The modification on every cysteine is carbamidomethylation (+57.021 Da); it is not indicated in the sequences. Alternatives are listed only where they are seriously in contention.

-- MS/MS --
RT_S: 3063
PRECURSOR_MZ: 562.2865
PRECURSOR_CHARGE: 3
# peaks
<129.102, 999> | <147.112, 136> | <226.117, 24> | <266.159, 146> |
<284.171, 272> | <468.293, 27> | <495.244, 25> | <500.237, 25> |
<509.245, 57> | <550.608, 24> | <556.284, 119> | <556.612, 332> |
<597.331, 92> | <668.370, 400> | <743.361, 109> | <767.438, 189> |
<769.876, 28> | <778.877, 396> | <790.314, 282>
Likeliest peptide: KAGSDDTDKVAEAIHK
Probability: 99%
Chemical formula: C70H117N21O27; Calculated monoisotopic mass: 1683.8428 Da; Mass error: -3.0 ppm; Matched intensity: 98%; Bonds covered: 9 of 15; Organism: Pseudomonas putida
Fragment annotation: 129.102 (y1-H2O+), 147.112 (y1+), 266.159 (y2-H2O+), 284.171 (y2+), 468.293 (y4+), 500.237 (b10-H2O++), 509.245 (b10++), 556.284 (prec-H2O+++), 556.612 (prec-NH3+++), 597.331 (y5+), 668.370 (y6+), 743.361 (y14++), 767.438 (y7+), 769.876 (b15++), 778.877 (y15++), 790.314 (b8+)

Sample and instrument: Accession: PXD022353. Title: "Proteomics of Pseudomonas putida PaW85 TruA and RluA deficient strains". The sample originates from Pseudomonas putida KT2440. Cells grown in M9 glucose + casamino acids to mid-log (OD580 ~1.0); whole-cell proteome trypsin digested; label-free LC-MS/MS on Agilent 1200 nanoLC with LTQ Orbitrap XL; MaxQuant/Perseus quantification. Recorded for this sample: strain: PaW85 (KT2440 isogenic); material: whole cells; genotype: truA deletion; medium: M9 glucose + casamino acids; time: mid-log phase. Proteins were proteolysed with trypsin. MS instrument: LTQ Orbitrap XL.